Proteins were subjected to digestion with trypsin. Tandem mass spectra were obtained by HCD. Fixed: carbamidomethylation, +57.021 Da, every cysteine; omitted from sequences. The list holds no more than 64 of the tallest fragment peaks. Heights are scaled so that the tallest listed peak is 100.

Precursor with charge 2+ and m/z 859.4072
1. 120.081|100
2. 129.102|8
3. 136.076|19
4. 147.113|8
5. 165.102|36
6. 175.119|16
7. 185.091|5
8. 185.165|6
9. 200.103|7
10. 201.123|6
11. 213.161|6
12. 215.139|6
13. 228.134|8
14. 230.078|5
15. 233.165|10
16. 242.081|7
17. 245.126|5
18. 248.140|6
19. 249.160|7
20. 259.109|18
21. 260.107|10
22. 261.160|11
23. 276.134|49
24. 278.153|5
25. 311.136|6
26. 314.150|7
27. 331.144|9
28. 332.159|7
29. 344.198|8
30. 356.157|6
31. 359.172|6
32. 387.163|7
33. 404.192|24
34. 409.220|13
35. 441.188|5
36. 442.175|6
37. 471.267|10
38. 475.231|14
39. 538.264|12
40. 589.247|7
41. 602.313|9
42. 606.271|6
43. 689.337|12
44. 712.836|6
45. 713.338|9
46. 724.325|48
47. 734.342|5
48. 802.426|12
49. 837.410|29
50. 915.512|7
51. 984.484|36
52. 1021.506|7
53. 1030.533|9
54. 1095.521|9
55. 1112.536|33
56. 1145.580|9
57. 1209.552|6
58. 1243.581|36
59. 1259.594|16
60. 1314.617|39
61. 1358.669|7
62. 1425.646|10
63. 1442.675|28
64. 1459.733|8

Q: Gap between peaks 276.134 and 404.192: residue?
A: Between the peaks lies a gap of 128.058, matching glutamine (Q), for which the residue mass is 128.059.

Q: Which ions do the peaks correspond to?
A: 120.081 immonium F, 276.134 b2, 724.325 y6, 1314.617 y11, 1243.581 y10, 984.484 y8, 1112.536 y9, 837.410 y7, 1442.675 y12, 404.192 b3, 259.109 b2-NH3, 175.119 y1, 475.231 b4, 409.220 y3, 538.264 y4, 261.160 int FI, 233.165 int FI-CO, 260.107 int MQ, 1425.646 y12-NH3, 331.144 int QAM, 713.338 y12-H2O++ iso1, 1095.521 y9-NH3, 387.163 b3-NH3, 589.247 b5-NH3, 200.103 int QA, 712.836 y12-H2O++, 606.271 b5, 248.140 a2, 245.126 y2-NH3

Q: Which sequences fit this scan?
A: FQQAMQFIGEEFSR
How sure: secure, 99%